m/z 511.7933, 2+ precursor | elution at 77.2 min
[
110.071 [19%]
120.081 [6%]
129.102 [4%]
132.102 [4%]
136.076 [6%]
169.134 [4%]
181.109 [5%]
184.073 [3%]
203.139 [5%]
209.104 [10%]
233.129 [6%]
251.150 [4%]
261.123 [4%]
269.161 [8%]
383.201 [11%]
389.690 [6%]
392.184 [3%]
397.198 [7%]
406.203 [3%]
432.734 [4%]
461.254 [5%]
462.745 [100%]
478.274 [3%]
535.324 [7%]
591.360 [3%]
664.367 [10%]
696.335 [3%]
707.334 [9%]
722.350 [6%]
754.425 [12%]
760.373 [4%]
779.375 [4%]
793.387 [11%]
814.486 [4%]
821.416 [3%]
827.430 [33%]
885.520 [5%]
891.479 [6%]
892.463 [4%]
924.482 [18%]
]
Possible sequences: {"HALGVLYHL": "99%"}
Elemental formula: C49H75N13O11 | Monoisotopic mass: 1021.5709 Da | Mass error: +1.1 ppm | Intensity explained: 24% | Species: Homo sapiens | Order not fixed by the main ion series: L3-V5
Peaks accounted for:
* 132.10 = y1
* 269.16 = y2
* 814.49 = y7
* 885.52 = y8
* 209.10 = b2
* 478.27 = b5
* 591.36 = b6
* 754.43 = b7
* 891.48 = b8
* 251.15 = y2-H2O
* 181.11 = a2
* 110.07 = imm(H)
* 136.08 = imm(Y)
Likely interfering peptide: VPYEKGFAL (2+), giving y2 203.14, y5 535.32, y6 664.37, b7 821.42, y7 827.43, y8 924.48

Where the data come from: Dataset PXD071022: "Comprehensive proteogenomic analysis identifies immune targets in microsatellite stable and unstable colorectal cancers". The biological material was derived from Homo sapiens. Sample conditions: material: primary tumor tissue (rectum); clinical group: rectum adenocarcinoma; extract: HLA class I peptides (W6/32 immunoprecipitation). No protease was used to prepare these peptides. Instrument of acquisition: Orbitrap Ascend.